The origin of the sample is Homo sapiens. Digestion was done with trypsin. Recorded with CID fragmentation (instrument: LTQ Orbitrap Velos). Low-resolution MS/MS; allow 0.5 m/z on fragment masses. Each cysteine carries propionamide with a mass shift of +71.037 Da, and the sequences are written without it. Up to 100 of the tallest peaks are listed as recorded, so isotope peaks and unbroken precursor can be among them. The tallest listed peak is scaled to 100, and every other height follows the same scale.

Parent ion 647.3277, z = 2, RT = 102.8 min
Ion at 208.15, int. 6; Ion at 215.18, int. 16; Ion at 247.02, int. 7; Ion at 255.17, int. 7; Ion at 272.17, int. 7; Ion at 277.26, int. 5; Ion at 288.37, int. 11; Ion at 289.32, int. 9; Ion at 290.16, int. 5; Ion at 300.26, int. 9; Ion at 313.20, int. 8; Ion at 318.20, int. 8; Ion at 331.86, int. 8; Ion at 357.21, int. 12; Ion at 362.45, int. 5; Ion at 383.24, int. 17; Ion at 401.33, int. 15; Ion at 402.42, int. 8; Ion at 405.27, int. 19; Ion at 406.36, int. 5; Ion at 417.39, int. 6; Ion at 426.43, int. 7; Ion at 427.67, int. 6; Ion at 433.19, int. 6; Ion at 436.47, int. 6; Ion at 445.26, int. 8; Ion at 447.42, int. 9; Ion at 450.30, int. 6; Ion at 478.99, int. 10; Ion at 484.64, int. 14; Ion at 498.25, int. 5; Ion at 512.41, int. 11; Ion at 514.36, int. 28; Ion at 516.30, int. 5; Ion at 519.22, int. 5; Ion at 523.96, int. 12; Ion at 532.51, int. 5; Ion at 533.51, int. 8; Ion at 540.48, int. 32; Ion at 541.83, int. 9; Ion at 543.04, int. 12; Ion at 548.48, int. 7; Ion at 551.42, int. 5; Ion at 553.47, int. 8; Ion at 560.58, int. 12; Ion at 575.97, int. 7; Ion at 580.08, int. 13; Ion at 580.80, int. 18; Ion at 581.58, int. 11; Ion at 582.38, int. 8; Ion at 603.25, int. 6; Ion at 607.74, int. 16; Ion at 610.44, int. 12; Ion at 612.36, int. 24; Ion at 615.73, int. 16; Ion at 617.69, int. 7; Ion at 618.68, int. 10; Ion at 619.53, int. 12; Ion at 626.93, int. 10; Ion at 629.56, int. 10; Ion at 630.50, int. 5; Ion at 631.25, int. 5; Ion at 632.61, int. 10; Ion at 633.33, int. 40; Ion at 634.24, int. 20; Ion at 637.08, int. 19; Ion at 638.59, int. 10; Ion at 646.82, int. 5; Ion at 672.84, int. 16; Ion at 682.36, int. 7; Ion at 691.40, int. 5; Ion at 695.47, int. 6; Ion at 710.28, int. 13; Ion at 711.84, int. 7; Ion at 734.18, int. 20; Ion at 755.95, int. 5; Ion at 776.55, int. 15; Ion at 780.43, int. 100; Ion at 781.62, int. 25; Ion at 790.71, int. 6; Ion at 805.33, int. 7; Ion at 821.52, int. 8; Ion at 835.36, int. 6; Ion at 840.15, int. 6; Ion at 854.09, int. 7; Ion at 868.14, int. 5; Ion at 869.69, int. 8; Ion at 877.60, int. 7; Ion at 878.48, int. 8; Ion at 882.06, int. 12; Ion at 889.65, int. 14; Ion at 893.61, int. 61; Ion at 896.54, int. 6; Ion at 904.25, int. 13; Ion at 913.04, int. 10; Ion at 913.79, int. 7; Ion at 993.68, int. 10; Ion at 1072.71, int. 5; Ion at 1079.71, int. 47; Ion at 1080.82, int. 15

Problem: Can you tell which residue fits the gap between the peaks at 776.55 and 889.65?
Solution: It works out to 113.10, which fits leucine or isoleucine (L/I) (residue mass 113.08).

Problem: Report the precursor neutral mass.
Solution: The calculation (m/z − 1.00728) × 2 returns 1292.641 Da.

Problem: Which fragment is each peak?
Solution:
mz,ion
215.18,b2
272.17,y2-H2O
383.24,b3-H2O
401.33,b3
405.27,y3
406.36,y3 13C
447.42,y7++
514.36,b4
540.48,y8++
633.33,y5
634.24,y5 13C
638.59,precursor-H2O++
776.55,b6
780.43,y6
781.62,y6 13C
889.65,b7
893.61,y7
1079.71,y8
1080.82,y8 13C

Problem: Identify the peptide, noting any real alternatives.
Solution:
* TLWLFDIDRD (almost certain, 99%)